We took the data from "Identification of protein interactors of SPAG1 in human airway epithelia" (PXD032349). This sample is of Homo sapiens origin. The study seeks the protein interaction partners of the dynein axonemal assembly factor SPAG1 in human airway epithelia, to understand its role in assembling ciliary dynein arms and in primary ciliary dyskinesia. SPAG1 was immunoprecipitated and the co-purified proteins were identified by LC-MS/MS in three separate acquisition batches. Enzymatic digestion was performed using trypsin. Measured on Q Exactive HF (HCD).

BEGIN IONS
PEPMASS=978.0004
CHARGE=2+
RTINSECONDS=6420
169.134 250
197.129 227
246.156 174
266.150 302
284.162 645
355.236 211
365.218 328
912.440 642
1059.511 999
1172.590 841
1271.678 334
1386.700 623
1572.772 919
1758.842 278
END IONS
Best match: PVSVWDVLFSSYLSEAR (0.99)
Chemical formula: C91H135N21O27; Theoretical neutral mass: 1953.9836 Da; Precursor mass error: +1.3 ppm; Share of listed intensity explained: 97%; Backbone bonds with an ion: 9 of 16; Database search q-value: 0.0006; Source protein: Epiplakin (EPPK1, P58107); Taxon: Homo sapiens
Marked peaks: {"246.156": "y2", "912.440": "y8", "1059.511": "y9", "1172.590": "y10", "1271.678": "y11", "1386.700": "y12", "1572.772": "y13", "1758.842": "y15", "197.129": "b2", "284.162": "b3", "266.150": "b3-18", "365.218": "b4-18", "169.134": "a2"}